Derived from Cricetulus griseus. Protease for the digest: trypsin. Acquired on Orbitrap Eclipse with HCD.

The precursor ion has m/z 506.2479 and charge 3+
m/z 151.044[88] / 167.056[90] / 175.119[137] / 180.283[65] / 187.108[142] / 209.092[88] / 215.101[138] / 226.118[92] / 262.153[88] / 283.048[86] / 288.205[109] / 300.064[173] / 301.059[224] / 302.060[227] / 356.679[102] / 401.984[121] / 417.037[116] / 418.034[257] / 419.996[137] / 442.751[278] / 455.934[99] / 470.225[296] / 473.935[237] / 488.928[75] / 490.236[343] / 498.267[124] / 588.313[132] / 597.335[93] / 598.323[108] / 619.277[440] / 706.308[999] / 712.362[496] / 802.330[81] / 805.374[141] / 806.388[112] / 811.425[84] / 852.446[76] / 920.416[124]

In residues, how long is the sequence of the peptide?
The peptide is 14 residues long.

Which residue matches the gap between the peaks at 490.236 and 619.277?
They sit 129.041 apart, and that matches glutamate (E) (residue mass 129.043).

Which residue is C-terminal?
Arginine (R).

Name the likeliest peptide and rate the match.
NKPASVDVSENNSR (99%)

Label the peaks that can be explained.
175.119 is y1, 187.108 is int(SV), 215.101 is int(VD), 226.118 is b2-NH3, 262.153 is y2, 356.679 is b7^2, 470.225 is int(PASVD), 490.236 is y4, 498.267 is b5, 597.335 is b6, 619.277 is y5, 706.308 is y6, 712.362 is b7, 805.374 is y7, 811.425 is b8, 920.416 is y8

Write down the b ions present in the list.
b5, b6, b7 and b8.